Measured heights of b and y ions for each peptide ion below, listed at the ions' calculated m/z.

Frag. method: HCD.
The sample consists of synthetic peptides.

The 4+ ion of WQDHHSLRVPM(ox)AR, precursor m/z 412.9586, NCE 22
175.119: 5 = y1;
245.626: 2 = y4 2+;
315.145: 3 = b2;
315.848: 2 = y8 3+;
352.649: 5 = b5 2+;
361.534: 24 = y9 3+;
373.211: 4 = y6 2+;
407.221: 100 = y10 3+;
429.753: 9 = y7 2+;
430.172: 7 = b3;
445.563: 39 = y11 3+;
473.269: 37 = y8 2+;
488.249: 51 = y12 3+;
490.244: 4 = y4;
541.798: 18 = y9 2+;
567.231: 2 = b4;
610.327: 3 = y10 2+

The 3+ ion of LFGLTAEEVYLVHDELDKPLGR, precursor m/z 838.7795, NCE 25
175.119: 9 = y1;
261.160: 35 = b2;
318.181: 49 = b3;
431.265: 8 = b4;
442.277: 6 = y4;
532.313: 12 = b5;
570.372: 13 = y5;
590.309: 7 = y10 2+;
777.917: 11 = y13 2+;
827.452: 31 = y14 2+;
891.973: 19 = y15 2+;
927.526: 8 = y8;
956.494: 39 = y16 2+;
992.013: 42 = y17 2+;
1042.537: 100 = y18 2+;
1042.553: 100 = y9;
1085.557: 9 = b19 2+;
1127.589: 86 = y20 2+;
1201.124: 11 = y21 2+

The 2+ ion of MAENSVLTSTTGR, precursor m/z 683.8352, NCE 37
175.119: 10 = y1;
203.085: 33 = b2;
232.140: 6 = y2;
332.127: 15 = b3;
333.188: 6 = y3;
434.236: 9 = y4;
446.170: 3 = b4;
521.268: 26 = y5;
533.202: 3 = b5;
622.315: 66 = y6;
632.271: 1 = b6;
735.400: 100 = y7;
834.468: 36 = y8;
921.500: 32 = y9;
1035.543: 29 = y10;
1164.585: 15 = y11;
1235.623: 7 = y12

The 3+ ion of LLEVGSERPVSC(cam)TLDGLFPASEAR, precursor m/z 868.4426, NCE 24
175.119: 1 = y1;
227.175: 32 = b2;
246.156: 4 = y2;
315.664: 17 = y6 2+;
356.218: 29 = b3;
375.199: 1 = y3;
389.198: 12 = y7 2+;
442.745: 1 = b8 2+;
455.286: 9 = b4;
462.231: 3 = y4;
512.308: 3 = b5;
533.268: 3 = y5;
584.322: 1 = b11 2+;
588.306: 1 = y11 2+;
599.340: 1 = b6;
630.321: 100 = y6;
638.830: 1 = y12 2+;
664.337: 2 = b12 2+;
714.861: 10 = b13 2+;
718.846: 1 = y13 2+;
728.383: 1 = b7;
771.403: 4 = b14 2+;
777.389: 62 = y7;
828.917: 11 = b15 2+;
857.427: 27 = b16 2+;
860.422: 3 = y16 2+;
884.484: 8 = b8;
890.473: 8 = y8;
913.969: 13 = b17 2+;
938.473: 5 = y17 2+;
947.495: 33 = y9;
981.536: 1 = b9;
987.504: 7 = b18 2+;
1002.994: 4 = y18 2+;
1046.510: 12 = y19 2+;
1062.521: 35 = y10;
1075.021: 52 = y20 2+;
1080.605: 9 = b10;
1124.555: 29 = y21 2+;
1167.637: 3 = b11;
1175.605: 7 = y11;
1189.076: 36 = y22 2+;
1245.618: 2 = y23 2+;
1276.653: 3 = y12;
1327.667: 2 = b12;
1428.715: 3 = b13;
1523.716: 1 = y14;
1541.799: 2 = b14;
1656.826: 1 = b15;
1713.848: 1 = b16;
1826.932: 2 = b17;
1974.000: 1 = b18

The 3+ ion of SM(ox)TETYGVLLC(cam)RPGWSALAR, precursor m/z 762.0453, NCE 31
175.119: 33 = y1;
235.075: 11 = b2;
336.122: 10 = b3;
465.165: 9 = b4;
507.286: 7 = y9 2+;
587.301: 18 = y10 2+;
643.843: 21 = y11 2+;
700.385: 42 = y12 2+;
749.919: 16 = y13 2+;
778.430: 100 = y14 2+;
857.463: 18 = y8;
859.962: 89 = y15 2+;
910.485: 43 = y16 2+;
975.007: 45 = y17 2+

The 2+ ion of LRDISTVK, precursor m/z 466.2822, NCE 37
147.113: 100 = y1;
246.181: 22 = y2;
249.655: 1 = b4 2+;
270.192: 8 = b2;
293.171: 4 = b5 2+;
343.695: 1 = b6 2+;
347.229: 4 = y3;
385.219: 32 = b3;
409.740: 1 = y7 2+;
434.261: 4 = y4;
498.303: 19 = b4;
547.345: 3 = y5;
585.336: 33 = b5;
662.372: 6 = y6;
686.383: 100 = b6;
785.452: 19 = b7;
818.473: 1 = y7